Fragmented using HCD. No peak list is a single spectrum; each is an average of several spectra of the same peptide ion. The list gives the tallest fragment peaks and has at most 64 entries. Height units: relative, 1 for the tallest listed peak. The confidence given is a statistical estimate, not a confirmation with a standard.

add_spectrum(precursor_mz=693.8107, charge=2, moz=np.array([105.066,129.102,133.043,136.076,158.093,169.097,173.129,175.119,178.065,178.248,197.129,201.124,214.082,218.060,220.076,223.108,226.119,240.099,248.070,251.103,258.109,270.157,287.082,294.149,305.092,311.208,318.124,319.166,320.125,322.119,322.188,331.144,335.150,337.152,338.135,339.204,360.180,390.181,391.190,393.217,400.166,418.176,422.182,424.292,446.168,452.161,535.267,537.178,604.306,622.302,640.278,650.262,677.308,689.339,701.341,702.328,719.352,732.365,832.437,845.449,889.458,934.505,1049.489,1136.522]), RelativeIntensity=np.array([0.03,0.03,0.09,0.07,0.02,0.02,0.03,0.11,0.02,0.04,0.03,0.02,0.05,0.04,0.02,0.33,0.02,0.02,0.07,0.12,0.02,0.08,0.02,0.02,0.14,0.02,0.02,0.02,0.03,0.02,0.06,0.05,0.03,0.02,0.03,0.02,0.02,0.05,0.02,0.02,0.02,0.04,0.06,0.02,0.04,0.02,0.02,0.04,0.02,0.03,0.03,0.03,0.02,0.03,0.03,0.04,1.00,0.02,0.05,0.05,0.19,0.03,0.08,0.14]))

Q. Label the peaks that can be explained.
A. 175.12: y1; 335.15: y2; 422.18: y3; 535.27: y4; 622.30: y5; 719.35: y6; 360.18: y6²⁺; 832.44: y7; 889.46: y8; 1049.49: y9; 1136.52: y10; 251.10: b2; 338.14: b3; 158.09: y1-NH3; 318.12: y2-NH3; 701.34: y6-H2O; 702.33: y6-NH3; 320.13: b3-H2O; 537.18: b5-H2O; 650.26: b6-H2O; 223.11: a2; 173.13: int. SL-CO; 201.12: int. SL; 218.06: int. C[+57.0215]G; 220.08: int. SC[+57.0215]-CO; 248.07: int. SC[+57.0215]; 287.08: int. SC[+57.0215]G-H2O; 305.09: int. SC[+57.0215]G; 331.14: int. C[+57.0215]GL; 418.18: int. SC[+57.0215]GL; 133.04: imm C(cam); 136.08: imm Y

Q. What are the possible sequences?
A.
1) SYSC[+57.0215]GLPSLSC[+57.0215]R: 0.99